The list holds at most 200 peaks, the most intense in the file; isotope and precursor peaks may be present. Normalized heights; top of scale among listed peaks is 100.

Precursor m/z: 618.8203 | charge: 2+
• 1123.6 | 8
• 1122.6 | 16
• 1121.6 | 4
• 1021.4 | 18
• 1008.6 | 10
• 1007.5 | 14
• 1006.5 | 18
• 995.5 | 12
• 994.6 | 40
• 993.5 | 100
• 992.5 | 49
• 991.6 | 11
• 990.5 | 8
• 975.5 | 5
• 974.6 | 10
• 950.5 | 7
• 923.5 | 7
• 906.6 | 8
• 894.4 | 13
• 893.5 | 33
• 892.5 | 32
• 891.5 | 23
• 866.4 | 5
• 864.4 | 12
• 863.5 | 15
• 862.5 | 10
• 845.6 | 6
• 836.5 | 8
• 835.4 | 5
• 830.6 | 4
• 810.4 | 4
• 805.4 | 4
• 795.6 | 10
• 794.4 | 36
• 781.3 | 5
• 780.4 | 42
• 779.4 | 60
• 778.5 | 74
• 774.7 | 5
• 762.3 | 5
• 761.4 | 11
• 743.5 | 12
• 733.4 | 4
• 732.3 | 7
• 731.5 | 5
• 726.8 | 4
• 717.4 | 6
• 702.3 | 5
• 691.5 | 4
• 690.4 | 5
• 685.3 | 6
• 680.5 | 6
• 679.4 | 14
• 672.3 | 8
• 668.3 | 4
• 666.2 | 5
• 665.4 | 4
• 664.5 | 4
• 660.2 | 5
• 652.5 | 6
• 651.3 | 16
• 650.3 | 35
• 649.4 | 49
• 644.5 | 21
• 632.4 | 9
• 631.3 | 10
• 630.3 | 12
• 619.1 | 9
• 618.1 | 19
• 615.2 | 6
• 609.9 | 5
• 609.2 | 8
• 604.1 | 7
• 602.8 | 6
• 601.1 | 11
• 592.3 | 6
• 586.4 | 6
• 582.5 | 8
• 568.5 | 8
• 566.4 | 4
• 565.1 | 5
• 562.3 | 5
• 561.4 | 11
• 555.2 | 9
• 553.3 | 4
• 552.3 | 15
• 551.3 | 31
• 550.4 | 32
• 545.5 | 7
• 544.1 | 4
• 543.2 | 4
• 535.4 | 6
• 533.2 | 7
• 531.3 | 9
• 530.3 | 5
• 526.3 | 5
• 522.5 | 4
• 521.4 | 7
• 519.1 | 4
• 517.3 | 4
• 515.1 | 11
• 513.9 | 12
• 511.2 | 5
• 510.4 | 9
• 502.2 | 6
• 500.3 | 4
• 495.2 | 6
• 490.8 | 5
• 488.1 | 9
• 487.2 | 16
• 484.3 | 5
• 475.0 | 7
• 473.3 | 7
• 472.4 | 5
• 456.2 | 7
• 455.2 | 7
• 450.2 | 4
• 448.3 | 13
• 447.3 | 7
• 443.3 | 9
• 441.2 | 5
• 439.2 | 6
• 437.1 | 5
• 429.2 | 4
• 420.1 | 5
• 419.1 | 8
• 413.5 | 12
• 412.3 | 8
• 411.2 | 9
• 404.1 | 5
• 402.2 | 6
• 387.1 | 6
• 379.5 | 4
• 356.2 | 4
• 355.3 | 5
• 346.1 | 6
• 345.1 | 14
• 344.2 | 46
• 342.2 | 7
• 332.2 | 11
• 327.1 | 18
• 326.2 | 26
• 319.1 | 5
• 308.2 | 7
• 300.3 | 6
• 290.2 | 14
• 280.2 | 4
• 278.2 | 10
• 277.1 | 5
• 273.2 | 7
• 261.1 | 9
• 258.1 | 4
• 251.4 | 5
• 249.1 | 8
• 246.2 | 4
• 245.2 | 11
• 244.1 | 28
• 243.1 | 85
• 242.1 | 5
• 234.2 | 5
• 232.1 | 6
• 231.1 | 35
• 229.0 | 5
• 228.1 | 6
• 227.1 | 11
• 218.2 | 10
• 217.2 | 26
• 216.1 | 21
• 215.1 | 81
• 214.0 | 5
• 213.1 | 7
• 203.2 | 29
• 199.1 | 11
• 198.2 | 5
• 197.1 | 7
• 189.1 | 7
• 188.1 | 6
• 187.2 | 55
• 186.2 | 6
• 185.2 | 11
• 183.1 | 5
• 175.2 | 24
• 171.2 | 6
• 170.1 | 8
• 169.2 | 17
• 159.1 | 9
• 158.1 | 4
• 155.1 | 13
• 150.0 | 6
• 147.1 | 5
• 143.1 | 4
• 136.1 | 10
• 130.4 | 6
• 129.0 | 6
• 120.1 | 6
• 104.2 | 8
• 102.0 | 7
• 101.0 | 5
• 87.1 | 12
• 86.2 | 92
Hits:
1. SRFGGTSTPQAK [75%]
2. LDDLKM[Oxidation]TVER at M+1 [15%]
More than one peptide fits the precursor and some of the fragments.
Interpreted peaks (best match):
147.1 → y1 +K
443.3 → y4 +PQA
993.5 → y10
448.3 → b4
794.4 → b8
891.5 → b9 +P
227.1 → b2-NH3
487.2 → b5-H2O
120.1 → imm. F
795.6 → b8 isotope
994.6 → y10 isotope

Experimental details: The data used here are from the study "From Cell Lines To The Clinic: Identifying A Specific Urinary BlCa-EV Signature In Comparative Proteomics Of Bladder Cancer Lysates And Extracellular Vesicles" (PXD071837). Species sampled: Homo sapiens. Protease used: trypsin. Fragment spectra were generated by HCD and measured on Orbitrap Eclipse. Fragment m/z values are accurate only to about 0.5.